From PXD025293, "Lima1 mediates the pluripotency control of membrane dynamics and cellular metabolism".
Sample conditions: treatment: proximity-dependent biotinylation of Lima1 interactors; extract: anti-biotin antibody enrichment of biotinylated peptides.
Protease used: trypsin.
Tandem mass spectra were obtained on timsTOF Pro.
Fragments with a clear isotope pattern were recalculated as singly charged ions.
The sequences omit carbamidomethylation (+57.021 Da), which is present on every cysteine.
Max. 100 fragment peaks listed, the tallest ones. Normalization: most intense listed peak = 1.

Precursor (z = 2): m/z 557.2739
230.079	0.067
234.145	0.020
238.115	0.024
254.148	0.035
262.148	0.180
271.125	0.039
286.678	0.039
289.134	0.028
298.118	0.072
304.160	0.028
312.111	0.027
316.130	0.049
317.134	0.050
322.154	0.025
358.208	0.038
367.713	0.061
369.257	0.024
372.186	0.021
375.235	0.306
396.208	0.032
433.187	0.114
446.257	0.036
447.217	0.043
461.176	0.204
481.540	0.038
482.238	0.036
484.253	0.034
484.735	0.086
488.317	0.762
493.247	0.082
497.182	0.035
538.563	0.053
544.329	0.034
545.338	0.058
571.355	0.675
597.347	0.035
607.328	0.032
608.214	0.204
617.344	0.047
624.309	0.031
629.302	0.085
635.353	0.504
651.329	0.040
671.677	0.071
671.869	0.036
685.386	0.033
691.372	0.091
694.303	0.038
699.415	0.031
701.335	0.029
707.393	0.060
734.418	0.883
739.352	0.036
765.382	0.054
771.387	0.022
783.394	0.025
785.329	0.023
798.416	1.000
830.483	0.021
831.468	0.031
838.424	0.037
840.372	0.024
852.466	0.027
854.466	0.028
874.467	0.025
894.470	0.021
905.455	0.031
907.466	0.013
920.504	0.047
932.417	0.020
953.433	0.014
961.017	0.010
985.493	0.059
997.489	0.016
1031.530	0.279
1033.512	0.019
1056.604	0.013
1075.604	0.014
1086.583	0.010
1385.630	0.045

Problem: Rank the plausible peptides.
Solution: EWYM[Oxidation]IISR
ID confidence: almost certain

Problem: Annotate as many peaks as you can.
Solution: 262.15 -> y2 | 375.24 -> y3 | 488.32 -> y4 | 635.35 -> y5 | 798.42 -> y6 | 316.13 -> b2 | 358.21 -> y3-NH3 | 571.36 -> y5-CH4SO | 617.34 -> y5-H2O | 734.42 -> y6-CH4SO | 298.12 -> b2-H2O | 461.18 -> b3-H2O | 608.21 -> b4-H2O | 497.18 -> internal WYM[Oxidation]

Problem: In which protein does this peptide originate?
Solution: E3 ubiquitin-protein ligase HUWE1 (Huwe1, Q7TMY8), residues 4067 to 4074.

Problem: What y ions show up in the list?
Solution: y2, y3, y4, y5 and y6.